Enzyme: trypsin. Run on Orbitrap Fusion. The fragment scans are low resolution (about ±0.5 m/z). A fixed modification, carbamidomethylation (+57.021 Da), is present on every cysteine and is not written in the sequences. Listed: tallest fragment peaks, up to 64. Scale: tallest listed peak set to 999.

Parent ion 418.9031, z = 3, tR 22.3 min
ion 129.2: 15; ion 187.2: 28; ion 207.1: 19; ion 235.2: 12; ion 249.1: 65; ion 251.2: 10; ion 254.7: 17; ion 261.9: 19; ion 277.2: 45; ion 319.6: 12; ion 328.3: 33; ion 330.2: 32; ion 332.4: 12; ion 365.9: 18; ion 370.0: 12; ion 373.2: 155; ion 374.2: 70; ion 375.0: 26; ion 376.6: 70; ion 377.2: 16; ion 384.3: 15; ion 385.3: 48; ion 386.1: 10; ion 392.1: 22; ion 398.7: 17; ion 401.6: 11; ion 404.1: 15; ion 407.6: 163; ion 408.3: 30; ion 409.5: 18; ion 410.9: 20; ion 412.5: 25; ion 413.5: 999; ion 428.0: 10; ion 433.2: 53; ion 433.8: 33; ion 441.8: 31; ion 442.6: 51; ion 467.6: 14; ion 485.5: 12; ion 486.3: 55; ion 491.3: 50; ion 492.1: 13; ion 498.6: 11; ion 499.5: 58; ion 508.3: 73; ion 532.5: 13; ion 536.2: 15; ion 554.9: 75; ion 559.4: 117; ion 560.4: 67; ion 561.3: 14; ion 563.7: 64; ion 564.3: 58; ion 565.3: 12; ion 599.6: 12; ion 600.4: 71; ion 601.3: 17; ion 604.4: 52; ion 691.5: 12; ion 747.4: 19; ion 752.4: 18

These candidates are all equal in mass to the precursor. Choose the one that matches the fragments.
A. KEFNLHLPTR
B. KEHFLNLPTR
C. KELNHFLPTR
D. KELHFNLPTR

D
Per candidate, the matched b and y ions number 8 for A, 10 for B, 11 for C and 15 for D.

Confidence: 99%
Fragment matches: 187.2 is y3++; 328.3 is b5++; 373.2 is y3; 385.3 is b6++; 441.8 is b7++; 486.3 is y4; 491.3 is b4-NH3; 492.1 is b4-NH3 M+1; 499.5 is y8++; 508.3 is b4; 600.4 is y5; 601.3 is y5 M+1